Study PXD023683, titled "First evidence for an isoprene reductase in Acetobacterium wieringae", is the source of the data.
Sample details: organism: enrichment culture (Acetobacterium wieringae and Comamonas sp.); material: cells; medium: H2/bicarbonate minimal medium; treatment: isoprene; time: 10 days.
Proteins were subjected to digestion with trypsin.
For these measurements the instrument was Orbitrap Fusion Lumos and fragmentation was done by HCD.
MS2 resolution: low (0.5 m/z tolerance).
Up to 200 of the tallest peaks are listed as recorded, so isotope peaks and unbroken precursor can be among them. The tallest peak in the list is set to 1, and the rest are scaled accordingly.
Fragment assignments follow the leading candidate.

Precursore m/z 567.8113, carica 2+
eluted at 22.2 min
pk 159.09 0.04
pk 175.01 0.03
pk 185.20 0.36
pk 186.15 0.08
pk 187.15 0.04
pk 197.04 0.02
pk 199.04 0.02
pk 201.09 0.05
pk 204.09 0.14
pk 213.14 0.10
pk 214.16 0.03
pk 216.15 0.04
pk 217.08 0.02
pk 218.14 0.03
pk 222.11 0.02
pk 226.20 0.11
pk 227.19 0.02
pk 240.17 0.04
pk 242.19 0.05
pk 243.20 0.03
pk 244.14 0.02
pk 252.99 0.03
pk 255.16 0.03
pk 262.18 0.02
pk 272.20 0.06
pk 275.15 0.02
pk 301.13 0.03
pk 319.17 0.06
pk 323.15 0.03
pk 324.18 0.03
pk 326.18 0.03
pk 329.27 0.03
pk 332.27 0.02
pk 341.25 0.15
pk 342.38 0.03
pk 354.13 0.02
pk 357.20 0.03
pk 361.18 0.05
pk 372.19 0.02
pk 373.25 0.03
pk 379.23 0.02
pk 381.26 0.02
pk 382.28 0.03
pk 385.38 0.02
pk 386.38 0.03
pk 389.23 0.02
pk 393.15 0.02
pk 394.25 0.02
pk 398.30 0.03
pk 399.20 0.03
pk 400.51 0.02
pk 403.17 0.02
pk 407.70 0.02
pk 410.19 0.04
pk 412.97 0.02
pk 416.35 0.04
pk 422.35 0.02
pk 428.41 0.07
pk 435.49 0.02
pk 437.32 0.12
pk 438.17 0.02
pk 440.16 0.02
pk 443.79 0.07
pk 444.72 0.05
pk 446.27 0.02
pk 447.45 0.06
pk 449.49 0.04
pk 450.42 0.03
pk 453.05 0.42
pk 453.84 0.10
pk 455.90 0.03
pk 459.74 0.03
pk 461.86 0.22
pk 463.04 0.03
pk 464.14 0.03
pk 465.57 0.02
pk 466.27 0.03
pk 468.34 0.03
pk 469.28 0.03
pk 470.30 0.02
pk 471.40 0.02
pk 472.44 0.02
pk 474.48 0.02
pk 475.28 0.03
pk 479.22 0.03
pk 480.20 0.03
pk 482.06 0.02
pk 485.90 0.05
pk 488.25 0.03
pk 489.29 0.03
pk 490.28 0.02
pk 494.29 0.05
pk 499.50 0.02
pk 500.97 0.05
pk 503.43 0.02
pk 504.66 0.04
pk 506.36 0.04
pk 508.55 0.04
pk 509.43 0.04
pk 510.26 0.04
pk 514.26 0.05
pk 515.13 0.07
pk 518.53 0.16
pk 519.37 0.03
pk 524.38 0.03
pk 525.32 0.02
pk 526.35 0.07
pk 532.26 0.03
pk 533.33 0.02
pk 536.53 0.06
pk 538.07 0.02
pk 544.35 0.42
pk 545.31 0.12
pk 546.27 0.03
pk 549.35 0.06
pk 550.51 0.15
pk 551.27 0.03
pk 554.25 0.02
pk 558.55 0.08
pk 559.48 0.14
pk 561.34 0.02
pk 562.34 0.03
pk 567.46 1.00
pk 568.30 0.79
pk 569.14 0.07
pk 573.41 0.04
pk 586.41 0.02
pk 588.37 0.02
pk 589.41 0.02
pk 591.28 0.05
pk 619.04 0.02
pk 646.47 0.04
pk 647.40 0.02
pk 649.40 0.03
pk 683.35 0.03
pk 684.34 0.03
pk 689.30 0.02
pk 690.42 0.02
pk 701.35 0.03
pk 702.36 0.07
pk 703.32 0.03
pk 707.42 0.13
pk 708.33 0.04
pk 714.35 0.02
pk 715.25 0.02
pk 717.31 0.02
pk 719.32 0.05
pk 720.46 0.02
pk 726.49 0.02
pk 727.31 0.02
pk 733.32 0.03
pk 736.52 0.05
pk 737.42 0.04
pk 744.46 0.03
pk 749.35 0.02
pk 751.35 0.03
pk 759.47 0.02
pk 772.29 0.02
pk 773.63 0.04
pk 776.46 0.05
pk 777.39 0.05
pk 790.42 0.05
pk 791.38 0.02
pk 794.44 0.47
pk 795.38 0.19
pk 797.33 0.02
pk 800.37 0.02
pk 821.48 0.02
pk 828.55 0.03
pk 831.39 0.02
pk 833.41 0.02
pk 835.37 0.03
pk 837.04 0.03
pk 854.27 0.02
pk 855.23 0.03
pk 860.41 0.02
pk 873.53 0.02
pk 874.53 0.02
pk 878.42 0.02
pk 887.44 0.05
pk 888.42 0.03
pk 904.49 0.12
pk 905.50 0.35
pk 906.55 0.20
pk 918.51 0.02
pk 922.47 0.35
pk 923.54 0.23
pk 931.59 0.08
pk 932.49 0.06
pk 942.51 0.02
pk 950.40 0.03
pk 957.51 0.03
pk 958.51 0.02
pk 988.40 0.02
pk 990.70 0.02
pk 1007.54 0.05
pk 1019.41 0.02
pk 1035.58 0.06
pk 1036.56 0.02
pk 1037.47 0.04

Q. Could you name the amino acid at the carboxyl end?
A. Lysine (K)

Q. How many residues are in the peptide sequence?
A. It has 10 residues.

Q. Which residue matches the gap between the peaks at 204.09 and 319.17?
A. That is a gap of 115.08, so it matches aspartate (D) (residue mass 115.03).

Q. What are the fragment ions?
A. 794.44 (y7), 544.35 (y5), 185.20 (a2), 905.50 (y8-NH3), 922.47 (y8), 923.54 (y8 13C), 461.86 (y8++), 906.55 (y8-NH3 13C), 795.38 (y7 13C), 518.53 (y9++), 341.25 (b3), 204.09 (y2), 707.42 (y6), 904.49 (y8-H2O), 545.31 (y5 13C), 213.14 (b2), 931.59 (b8), 526.35 (y5-H2O), 428.41 (b4), 319.17 (y3), 932.49 (b8 13C), 1035.58 (y9), 591.28 (b5), 776.46 (y7-H2O), 708.33 (y6 13C), 573.41 (b5-H2O), 410.19 (b4-H2O), 1036.56 (y9 13C)

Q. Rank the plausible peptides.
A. VIQSYPKDGK
ID confidence: 99%
Next best: none in contention

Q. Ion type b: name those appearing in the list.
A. b2, b3, b4, b5 and b8.

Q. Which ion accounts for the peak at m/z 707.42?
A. That peak, m/z 707.42, is y6: the last 6 residues (YPKDGK), charge 1+.

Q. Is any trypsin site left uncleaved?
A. Cleavage did not occur after K7; the total is 1.